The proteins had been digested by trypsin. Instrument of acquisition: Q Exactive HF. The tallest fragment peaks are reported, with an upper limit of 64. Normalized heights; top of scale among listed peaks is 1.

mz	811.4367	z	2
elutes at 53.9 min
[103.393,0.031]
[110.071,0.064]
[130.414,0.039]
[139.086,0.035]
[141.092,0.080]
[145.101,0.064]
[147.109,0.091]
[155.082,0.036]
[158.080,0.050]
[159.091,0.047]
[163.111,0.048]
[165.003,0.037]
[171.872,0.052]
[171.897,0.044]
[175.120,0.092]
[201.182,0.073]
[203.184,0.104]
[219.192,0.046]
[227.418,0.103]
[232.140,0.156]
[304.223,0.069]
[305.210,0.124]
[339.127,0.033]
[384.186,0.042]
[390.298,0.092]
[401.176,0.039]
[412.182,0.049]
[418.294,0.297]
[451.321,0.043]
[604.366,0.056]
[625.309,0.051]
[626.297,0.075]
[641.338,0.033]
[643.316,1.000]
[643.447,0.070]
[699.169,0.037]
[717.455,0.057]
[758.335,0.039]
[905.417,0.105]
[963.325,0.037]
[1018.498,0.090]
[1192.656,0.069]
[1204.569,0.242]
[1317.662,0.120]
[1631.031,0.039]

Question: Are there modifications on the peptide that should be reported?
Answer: Yes, the peptide is modified: an iTRAQ 8-plex tag on the N-terminus.

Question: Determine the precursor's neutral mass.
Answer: First m/z − 1.00728, then × 2: 1620.859 Da.

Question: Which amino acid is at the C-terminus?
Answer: Arginine, symbol R.

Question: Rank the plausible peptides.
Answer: (itraq8)-IWIFDGPAGEGR (almost certain, 99%)

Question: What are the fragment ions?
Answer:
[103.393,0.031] unknown
[110.071,0.064] unknown
[130.414,0.039] unknown
[139.086,0.035] unknown
[141.092,0.080] unknown
[145.101,0.064] unknown
[147.109,0.091] unknown
[155.082,0.036] int GP
[158.080,0.050] unknown
[159.091,0.047] immonium W
[163.111,0.048] unknown
[165.003,0.037] unknown
[171.872,0.052] unknown
[171.897,0.044] unknown
[175.120,0.092] y1
[201.182,0.073] unknown
[203.184,0.104] unknown
[219.192,0.046] unknown
[227.418,0.103] unknown
[232.140,0.156] y2
[304.223,0.069] unknown
[305.210,0.124] tag ion
[339.127,0.033] unknown
[384.186,0.042] unknown
[390.298,0.092] a1
[401.176,0.039] y4-NH3
[412.182,0.049] int PAGEG
[418.294,0.297] b1
[451.321,0.043] unknown
[604.366,0.056] b2
[625.309,0.051] y7-H2O
[626.297,0.075] y7-NH3
[641.338,0.033] unknown
[643.316,1.000] y7
[643.447,0.070] unknown
[699.169,0.037] unknown
[717.455,0.057] b3
[758.335,0.039] y8
[905.417,0.105] y9
[963.325,0.037] unknown
[1018.498,0.090] y10
[1192.656,0.069] unknown
[1204.569,0.242] y11
[1317.662,0.120] unknown
[1631.031,0.039] unknown

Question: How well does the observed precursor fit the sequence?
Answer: Taking 811.4356 as the calculated m/z, the error equals +1.3 ppm.

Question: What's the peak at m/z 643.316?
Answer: The peak at m/z 643.316 comes from y7, that is, the last 7 residues (GPAGEGR), charge 1+.